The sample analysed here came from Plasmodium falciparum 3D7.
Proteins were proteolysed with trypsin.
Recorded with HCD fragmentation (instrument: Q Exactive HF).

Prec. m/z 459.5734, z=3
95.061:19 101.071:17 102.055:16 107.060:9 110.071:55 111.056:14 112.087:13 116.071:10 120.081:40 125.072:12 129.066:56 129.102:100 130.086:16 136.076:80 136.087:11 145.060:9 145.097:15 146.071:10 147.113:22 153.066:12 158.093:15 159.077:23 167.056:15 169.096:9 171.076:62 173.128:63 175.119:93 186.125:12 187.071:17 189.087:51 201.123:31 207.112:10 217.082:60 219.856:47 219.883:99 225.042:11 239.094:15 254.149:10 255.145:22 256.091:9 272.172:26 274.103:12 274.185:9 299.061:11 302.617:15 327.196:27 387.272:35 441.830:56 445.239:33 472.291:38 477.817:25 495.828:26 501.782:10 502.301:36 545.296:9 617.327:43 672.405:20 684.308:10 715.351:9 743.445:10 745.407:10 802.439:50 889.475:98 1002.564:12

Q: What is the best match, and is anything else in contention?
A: TDASISGKDDIVR - firm, 99%

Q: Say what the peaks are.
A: 112.087 = R-NH3 immonium; 158.093 = y1-NH3; 175.119 = y1; 189.087 = a2; 217.082 = b2; 256.091 = int DAS-H2O; 274.103 = int DAS; 274.185 = y2; 387.272 = y3; 445.239 = y8²⁺; 501.782 = y9²⁺; 502.301 = y4; 545.296 = y10²⁺; 617.327 = y5; 745.407 = y6; 802.439 = y7; 889.475 = y8; 1002.564 = y9

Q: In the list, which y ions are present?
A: y1, y2, y3, y4, y5, y6, y7, y8, y9 and y10.

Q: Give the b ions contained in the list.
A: b2.

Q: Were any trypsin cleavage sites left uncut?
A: missed=1; after K8.

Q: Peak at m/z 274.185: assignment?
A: Peak m/z 274.185 -> y2: the last 2 residues (VR), charge 1+.